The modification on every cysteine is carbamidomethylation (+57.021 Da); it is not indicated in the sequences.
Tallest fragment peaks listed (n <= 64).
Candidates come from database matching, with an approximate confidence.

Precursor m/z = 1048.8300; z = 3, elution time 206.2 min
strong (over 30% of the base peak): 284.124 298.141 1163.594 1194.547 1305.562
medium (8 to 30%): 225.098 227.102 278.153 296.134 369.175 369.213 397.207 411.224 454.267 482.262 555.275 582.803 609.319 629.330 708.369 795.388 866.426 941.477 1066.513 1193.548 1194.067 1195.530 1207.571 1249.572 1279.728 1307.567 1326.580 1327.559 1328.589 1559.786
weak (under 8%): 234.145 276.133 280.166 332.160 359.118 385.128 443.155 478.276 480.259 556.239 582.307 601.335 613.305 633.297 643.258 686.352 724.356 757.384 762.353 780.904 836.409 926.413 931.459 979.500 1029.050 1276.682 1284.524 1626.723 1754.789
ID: [+42.0106]-KSHCIAEVENDEMPADLPSLAADFVESK
Confidence in the match: 0.90
Runners-up: none in contention
PTMs: acetylation on the N-terminus
Calculated monoisotopic mass: 3143.4427 Da
Precursor mass error: +8.1 ppm
Backbone bonds with an ion: 9 of 27
Protein: Albumin (ALB, P02768)
Precursor neutral mass: 3143.468 Da
Order not fixed by the main ion series: K1-M13, P14-D16, P18-S19, F24-E26, S27-K28
Labelled peaks:
| m/z | ion |
|---|---|
| 234.15 | y2 |
| 284.12 | int PAD |
| 359.12 | int END |
| 369.21 | int PSLA |
| 385.13 | int SHC |
| 397.21 | int PADL |
| 555.28 | int PSLAAD |
| 582.31 | y11^2+ |
| 609.32 | y5 |
| 724.36 | y6 |
| 795.39 | y7 |
| 866.43 | y8 |
| 979.50 | y9 |
| 1163.59 | y11 |
| 1193.55 | b10-NH3 |
| 1194.55 | y22-H2O^2+ |
| 1276.68 | y12 |
| 1307.57 | b11-H2O |
| 1559.79 | y15 |

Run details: The sample comes from Homo sapiens. Conditions of this sample: material: colon mucosa biopsy (sigmoid); clinical group: ulcerative colitis (non-inflamed tissue); method: nanoLC C18, Q Exactive Plus, positive DDA, label-free. Fragmentation mode: HCD.